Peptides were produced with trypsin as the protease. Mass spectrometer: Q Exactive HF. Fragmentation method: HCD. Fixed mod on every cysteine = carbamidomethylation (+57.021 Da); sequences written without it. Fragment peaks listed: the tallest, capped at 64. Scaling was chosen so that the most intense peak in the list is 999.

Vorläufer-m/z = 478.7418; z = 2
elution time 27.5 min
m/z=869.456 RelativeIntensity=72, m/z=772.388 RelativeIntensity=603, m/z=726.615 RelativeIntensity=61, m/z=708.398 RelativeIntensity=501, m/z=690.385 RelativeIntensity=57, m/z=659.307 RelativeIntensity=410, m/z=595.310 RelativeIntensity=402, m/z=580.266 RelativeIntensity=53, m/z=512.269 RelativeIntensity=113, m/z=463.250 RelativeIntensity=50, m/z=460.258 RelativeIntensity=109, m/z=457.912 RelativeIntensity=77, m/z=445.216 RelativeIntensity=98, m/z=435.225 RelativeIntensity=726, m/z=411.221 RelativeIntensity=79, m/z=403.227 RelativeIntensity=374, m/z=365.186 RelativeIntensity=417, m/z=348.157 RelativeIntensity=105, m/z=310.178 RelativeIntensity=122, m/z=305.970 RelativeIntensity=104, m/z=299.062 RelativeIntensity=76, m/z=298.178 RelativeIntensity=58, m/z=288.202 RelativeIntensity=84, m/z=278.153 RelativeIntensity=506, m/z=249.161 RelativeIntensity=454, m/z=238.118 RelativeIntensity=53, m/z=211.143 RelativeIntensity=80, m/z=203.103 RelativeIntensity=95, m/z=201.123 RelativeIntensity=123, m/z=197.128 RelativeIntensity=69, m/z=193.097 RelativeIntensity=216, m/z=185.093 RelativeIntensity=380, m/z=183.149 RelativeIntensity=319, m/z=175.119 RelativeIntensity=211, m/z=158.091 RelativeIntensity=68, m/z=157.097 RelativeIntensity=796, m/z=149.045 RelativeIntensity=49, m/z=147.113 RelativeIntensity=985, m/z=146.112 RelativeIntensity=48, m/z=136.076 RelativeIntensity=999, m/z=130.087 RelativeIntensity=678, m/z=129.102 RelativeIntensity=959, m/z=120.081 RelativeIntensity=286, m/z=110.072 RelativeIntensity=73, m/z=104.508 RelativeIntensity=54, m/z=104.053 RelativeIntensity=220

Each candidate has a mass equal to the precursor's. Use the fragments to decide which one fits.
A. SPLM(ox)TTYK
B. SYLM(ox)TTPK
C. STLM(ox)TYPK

A. Matches among the b and y ions: 11 for A, 3 for B and 3 for C.

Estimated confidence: 99%
Fragment assignments: 147.113 -> y1 | 310.178 -> y2 | 411.221 -> y3 | 512.269 -> y4 | 659.307 -> y5 | 772.388 -> y6 | 869.456 -> y7 | 435.225 -> y7++ | 185.093 -> b2 | 298.178 -> b3 | 445.216 -> b4 | 129.102 -> y1-H2O | 130.087 -> y1-NH3 | 595.310 -> y5-CH4SO | 708.398 -> y6-CH4SO | 403.227 -> y7-CH4SO++ | 157.097 -> a2 | 183.149 -> int. PL-CO | 203.103 -> int. TT | 211.143 -> int. PL | 104.053 -> immonium M | 136.076 -> immonium Y